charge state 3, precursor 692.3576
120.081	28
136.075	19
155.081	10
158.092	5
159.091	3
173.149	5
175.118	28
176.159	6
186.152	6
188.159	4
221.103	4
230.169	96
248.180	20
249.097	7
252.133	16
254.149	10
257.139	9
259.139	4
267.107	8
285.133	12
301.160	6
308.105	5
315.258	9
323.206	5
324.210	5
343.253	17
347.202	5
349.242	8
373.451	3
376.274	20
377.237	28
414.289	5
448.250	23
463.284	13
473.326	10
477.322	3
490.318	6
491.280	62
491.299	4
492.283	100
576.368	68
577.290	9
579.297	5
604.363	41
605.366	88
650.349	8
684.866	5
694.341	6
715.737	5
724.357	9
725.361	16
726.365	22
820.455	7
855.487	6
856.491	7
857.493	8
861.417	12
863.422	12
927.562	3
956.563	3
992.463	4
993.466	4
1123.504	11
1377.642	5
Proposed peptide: (+229.16)-FNLPPGVMEHFETATR (99%)
Modified residues: a TMT 6/10/11-plex tag on the N-terminus
Chemical formula: C91[13C]4H144N23[15N]O26S
Calculated monoisotopic mass: 2074.0509 Da
Share of listed intensity explained: 47%
Precursor neutral mass: 2074.051 Da
Stretches of unproven order: P4-G6, V7-E9, A14-T15
Peak labels: immonium F = 120.081, y1-NH3 = 158.092, y1 = 175.118, cleaved tag = 230.169, int. PPG = 252.133, int. PGV = 254.149, y2-NH3 = 259.139, y3 = 347.202, a1 = 349.242, b1 = 377.237, y4 = 448.250, a2 = 463.284, b2 = 491.280, a3 = 576.368, y5 = 577.290, b3 = 604.363, y6 = 724.357, b6 = 855.487, y7 = 861.417

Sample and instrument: Digestion of the proteins employed trypsin. The peptides were measured on Q Exactive HF. The peak lists were processed by MaxQuant, which moves fragments of known charge to their 1+ m/z.